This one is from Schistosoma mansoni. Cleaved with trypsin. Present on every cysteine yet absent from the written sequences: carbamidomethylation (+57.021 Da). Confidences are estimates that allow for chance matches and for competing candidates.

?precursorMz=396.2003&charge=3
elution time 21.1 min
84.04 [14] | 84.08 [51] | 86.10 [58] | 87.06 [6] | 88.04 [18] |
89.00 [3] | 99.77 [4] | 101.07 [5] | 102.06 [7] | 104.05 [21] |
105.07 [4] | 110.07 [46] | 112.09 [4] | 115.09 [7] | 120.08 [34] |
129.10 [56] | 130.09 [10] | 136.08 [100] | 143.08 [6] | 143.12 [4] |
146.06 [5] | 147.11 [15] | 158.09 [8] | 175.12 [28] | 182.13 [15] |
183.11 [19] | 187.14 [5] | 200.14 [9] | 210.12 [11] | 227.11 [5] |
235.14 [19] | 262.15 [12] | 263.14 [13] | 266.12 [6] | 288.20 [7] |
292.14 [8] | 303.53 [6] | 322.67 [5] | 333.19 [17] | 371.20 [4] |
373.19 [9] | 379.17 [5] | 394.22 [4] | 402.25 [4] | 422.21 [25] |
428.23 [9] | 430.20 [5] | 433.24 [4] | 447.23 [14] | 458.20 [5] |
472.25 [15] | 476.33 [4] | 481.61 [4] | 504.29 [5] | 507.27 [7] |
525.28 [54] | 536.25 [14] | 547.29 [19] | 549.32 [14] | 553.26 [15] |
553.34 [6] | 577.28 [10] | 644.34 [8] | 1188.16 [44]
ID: QVYVGDPGHSK
Estimated probability: 99%
Competing matches: nothing close
Bonds covered: 5 of 10
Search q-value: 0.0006
Source protein: non-specific serine/threonine protein kinase (G4VR95)
Residues: 497-507
Neutral mass: 1185.579 Da
Interpreted peaks: Imm-Q-NH3 84.04 | Imm-K-NH3 84.08 | Imm-D 88.04 | a1 101.07 | Imm-H 110.07 | y1-H2O 129.10 | y1-NH3 130.09 | Imm-Y 136.08 | y1 147.11 | a2 200.14 | b2-H2O 210.12 | y5++ 263.14 | internal PGH 292.14 | y3 371.20 | b3-H2O 373.19 | internal PGHS 379.17 | y4 428.23 | b4-H2O 472.25 | y5-H2O 507.27 | y5 525.28 | b5 547.29